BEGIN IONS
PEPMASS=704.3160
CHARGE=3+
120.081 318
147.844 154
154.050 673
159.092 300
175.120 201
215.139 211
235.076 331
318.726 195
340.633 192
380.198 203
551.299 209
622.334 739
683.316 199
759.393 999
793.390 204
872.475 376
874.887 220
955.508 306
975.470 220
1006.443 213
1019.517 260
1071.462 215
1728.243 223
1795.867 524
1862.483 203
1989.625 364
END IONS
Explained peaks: {"y1": 175.120, "y4": 551.299, "y5": 622.334, "y6": 759.393, "y6 2+": 380.198, "y7": 872.475, "y8": 1019.517, "b2": 235.076, "imm(F)": 120.081, "imm(W)": 159.092}
Sequence: SM(+15.99)QDEWDALM(+15.99)LHAFTQR (90%)
Modifications: oxidation on M2 and oxidation on M10
Formula: C90H135N25O30S2
Calculated monoisotopic mass: 2109.9248 Da
Observed mass: 2109.926 Da

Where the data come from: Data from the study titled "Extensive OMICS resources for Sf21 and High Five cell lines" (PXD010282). Organisms in this study: Spodoptera frugiperda and Trichoplusia ni. Sample details: strain: High Five; material: cells; extract: tryptic peptides, high pH reversed-phase prefractionated; method: MaxQuant Andromeda peak list, HCD FTMS. enzyme=trypsin. Charge deconvolution was applied to those fragments whose charge was readable.